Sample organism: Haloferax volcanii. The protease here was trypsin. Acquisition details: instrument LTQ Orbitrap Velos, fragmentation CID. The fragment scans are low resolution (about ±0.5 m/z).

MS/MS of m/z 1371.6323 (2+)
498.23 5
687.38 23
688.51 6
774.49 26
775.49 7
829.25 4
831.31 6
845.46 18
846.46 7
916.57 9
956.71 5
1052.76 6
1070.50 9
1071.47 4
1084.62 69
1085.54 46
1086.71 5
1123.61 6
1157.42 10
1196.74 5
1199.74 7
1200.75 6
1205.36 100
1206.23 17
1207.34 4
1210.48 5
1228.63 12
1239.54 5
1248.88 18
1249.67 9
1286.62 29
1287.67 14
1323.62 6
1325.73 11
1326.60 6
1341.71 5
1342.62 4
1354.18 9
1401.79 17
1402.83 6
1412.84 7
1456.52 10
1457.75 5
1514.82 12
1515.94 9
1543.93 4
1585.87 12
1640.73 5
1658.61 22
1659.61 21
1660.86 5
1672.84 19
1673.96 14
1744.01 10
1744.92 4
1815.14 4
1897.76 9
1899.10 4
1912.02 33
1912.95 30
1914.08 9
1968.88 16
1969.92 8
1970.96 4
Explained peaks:
y7	687.38
y8	774.49
y9	845.46
y10	916.57
y12	1084.62
y13	1199.74
y14	1286.62
y15	1401.79
y16	1514.82
y17	1585.87
y18	1672.84
y19	1744.01
y21	1912.02
y21 2+	956.71
y26 2+	1205.36
y27 2+	1248.88
b8	831.31
b11	1070.50
b12	1157.42
b13	1228.63
b14	1341.71
b15	1456.52
b17	1658.61
b20	1897.76
b21	1968.88
b13-H2O	1210.48
b14-H2O	1323.62
b17-H2O	1640.73
y7 iso1	688.51
y8 iso1	775.49
y9 iso1	846.46
b11 iso1	1071.47
y12 iso1	1085.54
y13 iso1	1200.75
y14 iso1	1287.67
b14 iso1	1342.62
y15 iso1	1402.83
y16 iso1	1515.94
b17 iso1	1659.61
y18 iso1	1673.96
y19 iso1	1744.92
y21 iso1	1912.95
b21 iso1	1969.92
Match: MDSPPSTDPAASALDSDPAAASPSASGLR
Reliability: 99%
Also possible: -
Modifications: none; Monoisotopic mass: 2741.2450 Da; Cleavages seen: 15 of 28